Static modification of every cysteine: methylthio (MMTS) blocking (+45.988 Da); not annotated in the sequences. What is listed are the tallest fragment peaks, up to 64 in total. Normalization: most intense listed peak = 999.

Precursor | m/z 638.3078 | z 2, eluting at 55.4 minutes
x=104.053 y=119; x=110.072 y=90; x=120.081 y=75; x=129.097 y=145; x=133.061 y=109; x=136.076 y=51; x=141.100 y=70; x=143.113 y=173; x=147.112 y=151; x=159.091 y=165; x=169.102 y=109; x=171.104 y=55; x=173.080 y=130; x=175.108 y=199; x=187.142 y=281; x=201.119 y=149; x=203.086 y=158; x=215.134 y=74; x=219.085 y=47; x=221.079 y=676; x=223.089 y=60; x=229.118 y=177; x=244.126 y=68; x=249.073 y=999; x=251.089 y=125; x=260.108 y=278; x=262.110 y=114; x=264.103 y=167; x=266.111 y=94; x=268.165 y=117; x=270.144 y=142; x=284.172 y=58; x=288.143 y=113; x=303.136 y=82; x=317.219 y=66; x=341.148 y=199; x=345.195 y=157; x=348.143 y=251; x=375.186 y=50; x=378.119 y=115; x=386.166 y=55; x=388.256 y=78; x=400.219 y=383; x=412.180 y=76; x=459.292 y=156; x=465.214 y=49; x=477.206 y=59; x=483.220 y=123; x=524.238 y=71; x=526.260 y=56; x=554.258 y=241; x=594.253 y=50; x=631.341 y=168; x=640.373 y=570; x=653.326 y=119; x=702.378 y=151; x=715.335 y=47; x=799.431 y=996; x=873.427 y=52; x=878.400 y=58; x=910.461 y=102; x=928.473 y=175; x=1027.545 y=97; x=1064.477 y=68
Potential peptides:
1. VCVEPAGDAAAVK (confidence 99%)
Mods: only the fixed ones
Molecular formula: C53H90N14O18S2
Calculated monoisotopic mass: 1274.5999 Da
Explained intensity: 48%
Observed mass: 1274.601 Da
Stretches of unproven order: V1-C2, G7-D8, A11-V12
Interpreted peaks:
* 147.112 = y1+
* 221.079 = a2+
* 229.118 = int VE
* 249.073 = b2+
* 317.219 = y3+
* 341.148 = int PAGD
* 348.143 = b3+
* 388.256 = y4+
* 400.219 = y9++
* 412.180 = int PAGDA
* 459.292 = y5+
* 483.220 = int PAGDAA
* 631.341 = y7+
* 702.378 = y8+
* 799.431 = y9+
* 910.461 = y10-H2O+
* 928.473 = y10+
* 1027.545 = y11+

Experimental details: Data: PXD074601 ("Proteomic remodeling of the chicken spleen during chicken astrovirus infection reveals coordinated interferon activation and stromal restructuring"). Taxon: Gallus gallus. The digest was prepared with trypsin. The instrument used was Q Exactive.